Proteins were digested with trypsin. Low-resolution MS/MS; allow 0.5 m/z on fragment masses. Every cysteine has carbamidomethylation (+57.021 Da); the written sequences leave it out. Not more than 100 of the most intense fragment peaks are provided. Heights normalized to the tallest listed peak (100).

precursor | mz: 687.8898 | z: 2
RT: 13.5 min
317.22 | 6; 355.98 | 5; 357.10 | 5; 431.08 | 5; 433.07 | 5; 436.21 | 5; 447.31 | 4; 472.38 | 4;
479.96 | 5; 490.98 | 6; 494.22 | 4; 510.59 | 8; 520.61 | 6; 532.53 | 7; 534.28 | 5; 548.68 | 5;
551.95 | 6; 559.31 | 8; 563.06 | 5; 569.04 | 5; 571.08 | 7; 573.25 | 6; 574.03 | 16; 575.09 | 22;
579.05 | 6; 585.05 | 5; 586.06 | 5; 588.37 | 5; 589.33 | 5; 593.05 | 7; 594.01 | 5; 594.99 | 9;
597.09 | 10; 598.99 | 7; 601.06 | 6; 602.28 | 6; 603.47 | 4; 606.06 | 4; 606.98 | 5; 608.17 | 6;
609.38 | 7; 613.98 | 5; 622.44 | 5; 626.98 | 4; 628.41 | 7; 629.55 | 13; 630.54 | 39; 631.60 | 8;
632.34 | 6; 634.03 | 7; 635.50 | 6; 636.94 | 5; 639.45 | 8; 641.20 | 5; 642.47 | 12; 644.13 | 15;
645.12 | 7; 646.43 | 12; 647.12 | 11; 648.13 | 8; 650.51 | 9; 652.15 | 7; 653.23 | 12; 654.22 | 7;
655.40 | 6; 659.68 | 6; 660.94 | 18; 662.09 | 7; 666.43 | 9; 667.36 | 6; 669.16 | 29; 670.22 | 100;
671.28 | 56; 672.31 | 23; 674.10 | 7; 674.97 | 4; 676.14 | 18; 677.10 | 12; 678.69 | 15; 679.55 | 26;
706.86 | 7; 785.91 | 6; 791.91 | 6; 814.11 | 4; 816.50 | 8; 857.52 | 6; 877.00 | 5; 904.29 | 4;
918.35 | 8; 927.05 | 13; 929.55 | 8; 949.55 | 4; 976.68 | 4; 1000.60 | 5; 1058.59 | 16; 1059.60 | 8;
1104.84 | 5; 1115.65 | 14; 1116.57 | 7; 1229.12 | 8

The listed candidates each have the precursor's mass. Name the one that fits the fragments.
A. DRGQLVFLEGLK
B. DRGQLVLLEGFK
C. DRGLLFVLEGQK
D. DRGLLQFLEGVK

Choice A, DRGQLVFLEGLK. Matched ions (b and y): 12 for A, 8 for B, 4 for C and 4 for D.

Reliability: near certain
Matched peaks: y11²⁺ = 630.54; b6 = 669.16; b9 = 1058.59; p-H2O²⁺ = 678.69; b10 = 1115.65; y8 = 918.35; b7 = 816.50; b8 = 929.55; y5 = 559.31; b9 isotope = 1059.60; b10 isotope = 1116.57; y3 = 317.22